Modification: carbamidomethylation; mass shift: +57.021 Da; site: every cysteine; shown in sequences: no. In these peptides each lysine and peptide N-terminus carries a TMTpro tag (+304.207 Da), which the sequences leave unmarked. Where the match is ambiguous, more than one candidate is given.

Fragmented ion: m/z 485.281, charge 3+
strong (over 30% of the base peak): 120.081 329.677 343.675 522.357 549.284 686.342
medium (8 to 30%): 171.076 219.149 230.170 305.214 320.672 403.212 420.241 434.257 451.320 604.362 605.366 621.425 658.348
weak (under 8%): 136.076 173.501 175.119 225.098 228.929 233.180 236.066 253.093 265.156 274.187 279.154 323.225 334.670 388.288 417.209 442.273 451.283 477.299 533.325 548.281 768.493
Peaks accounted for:
451.320: y_1 +K
522.357: y_2 +A
621.425: y_3 +V
768.493: y_4 +F
434.257: b_1 +E
549.284: b_2 +D
686.342: b_3 +H
343.675: b_3 2+
417.209: b_4 2+ +F
334.670: b_3-H2O 2+
658.348: a_3
225.098: internal DH-CO
253.093: internal DH
120.081: F immonium
305.214: whole tag
Best hit: EDHFVAK
Match confidence: 99%
Modified residues: only the fixed ones | Chemical formula: C54[13C]14H106N12[15N]4O18 | Theoretical neutral mass: 1452.8222 Da | Share of listed intensity explained: 63% | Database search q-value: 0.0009

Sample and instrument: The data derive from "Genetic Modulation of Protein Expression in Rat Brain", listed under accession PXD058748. The sample derives from Rattus norvegicus. The sample: material: whole brain. The peptides come from proteins digested with trypsin. Instrument: Orbitrap Fusion (fragmentation by HCD).